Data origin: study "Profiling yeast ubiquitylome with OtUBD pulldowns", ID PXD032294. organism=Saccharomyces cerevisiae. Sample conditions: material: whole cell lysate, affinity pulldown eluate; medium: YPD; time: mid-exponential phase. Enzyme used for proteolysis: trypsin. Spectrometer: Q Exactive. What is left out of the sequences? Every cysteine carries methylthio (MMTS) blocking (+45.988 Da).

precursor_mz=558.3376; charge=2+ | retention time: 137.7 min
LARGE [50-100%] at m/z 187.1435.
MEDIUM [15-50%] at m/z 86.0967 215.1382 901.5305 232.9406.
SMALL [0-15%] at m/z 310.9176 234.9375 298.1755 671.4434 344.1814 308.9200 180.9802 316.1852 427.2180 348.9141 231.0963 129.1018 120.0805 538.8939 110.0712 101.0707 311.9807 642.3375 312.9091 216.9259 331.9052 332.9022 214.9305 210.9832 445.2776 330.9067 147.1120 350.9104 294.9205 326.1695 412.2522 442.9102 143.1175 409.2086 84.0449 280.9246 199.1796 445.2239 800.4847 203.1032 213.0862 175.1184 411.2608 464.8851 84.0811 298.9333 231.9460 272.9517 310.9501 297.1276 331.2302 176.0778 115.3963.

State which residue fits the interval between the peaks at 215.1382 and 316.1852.
The gap comes to 101.0470. The residue that fits is threonine (T), residue mass 101.0477.

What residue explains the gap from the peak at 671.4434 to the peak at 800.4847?
Gap of 129.0413 observed, consistent with residue mass 129.0426 for glutamate (E).

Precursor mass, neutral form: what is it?
1114.661 Da, obtained as 2 × (m/z − 1.00728).

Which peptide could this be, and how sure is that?
TITELLNAIK
Est. probability: 99%

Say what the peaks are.
187.1435 → a2
86.0967 → immonium L/I
215.1382 → b2
901.5305 → y8
298.1755 → b3-H2O
671.4434 → y6
344.1814 → ITE internal
316.1852 → b3
427.2180 → b4-H2O
231.0963 → TE internal
129.1018 → y1-H2O
445.2776 → y4
147.1120 → y1
326.1695 → ITE-H2O internal
412.2522 → LLNA internal
84.0449 → immonium E-H2O
445.2239 → b4
800.4847 → y7
203.1032 → TE-CO internal
213.0862 → TE-H2O internal
84.0811 → immonium K-NH3
331.2302 → y3

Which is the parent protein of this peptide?
Bile pigment transporter 1 (BPT1, P14772), residues 474 to 483.

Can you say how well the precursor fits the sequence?
A theoretical m/z of 558.3372 puts the error at +0.8 ppm.

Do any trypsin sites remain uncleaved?
Missed cleavages: none.